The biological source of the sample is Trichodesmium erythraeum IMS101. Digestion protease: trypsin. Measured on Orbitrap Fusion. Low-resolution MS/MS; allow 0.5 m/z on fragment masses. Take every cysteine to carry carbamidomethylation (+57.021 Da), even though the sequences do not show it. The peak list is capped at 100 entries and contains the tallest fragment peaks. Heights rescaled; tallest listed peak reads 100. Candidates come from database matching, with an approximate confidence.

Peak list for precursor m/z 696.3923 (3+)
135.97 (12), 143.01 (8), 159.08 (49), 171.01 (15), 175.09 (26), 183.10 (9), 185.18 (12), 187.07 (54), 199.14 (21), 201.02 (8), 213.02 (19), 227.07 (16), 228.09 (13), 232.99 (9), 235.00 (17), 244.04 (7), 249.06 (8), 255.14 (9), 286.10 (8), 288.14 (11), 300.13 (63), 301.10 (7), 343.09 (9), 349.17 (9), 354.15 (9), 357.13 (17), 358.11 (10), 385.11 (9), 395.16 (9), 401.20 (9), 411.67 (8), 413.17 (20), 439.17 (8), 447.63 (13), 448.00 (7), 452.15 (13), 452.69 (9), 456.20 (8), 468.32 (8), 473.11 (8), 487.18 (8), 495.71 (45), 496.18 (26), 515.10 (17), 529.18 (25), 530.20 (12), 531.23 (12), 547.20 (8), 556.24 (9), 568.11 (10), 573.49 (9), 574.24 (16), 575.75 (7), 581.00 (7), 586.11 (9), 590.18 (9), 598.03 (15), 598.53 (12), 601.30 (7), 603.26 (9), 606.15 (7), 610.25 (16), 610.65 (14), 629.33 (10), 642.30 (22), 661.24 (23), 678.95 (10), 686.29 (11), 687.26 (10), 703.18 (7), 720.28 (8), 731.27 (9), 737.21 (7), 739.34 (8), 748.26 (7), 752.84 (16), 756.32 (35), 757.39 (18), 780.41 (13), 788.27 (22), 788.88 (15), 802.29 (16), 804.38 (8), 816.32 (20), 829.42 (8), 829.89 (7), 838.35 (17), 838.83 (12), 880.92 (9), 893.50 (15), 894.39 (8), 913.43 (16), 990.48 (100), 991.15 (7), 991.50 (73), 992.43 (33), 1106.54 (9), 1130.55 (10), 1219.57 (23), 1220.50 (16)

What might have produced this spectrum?
1. SVLLVADGINDPHNLGAIIR (confidence 0.99)

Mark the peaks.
{"159.08": "a_2", "175.09": "y_1", "187.07": "b_2", "201.02": "y_3^2", "288.14": "y_2", "300.13": "b_3", "395.16": "b_4-H2O", "401.20": "y_3", "413.17": "b_4", "495.71": "y_9^2", "529.18": "y_5", "530.20": "y_5 M+1", "598.03": "b_12^2", "601.30": "y_11-H2O^2", "610.25": "y_11^2", "642.30": "y_6", "739.34": "y_7-NH3", "752.84": "y_14^2", "756.32": "y_7", "757.39": "y_7 M+1", "788.27": "y_15^2", "838.35": "y_16^2", "893.50": "y_8", "990.48": "y_9", "1219.57": "y_11", "1220.50": "y_11 M+1"}

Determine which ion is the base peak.
At m/z 990.48: y_9, corresponding to the last 9 residues (PHNLGAIIR), charge 1+.

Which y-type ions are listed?
y1, y2, y3, y5, y6, y7, y8, y9, y11, y14, y15 and y16.

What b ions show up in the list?
b2, b3, b4 and b12.

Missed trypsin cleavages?
It has none.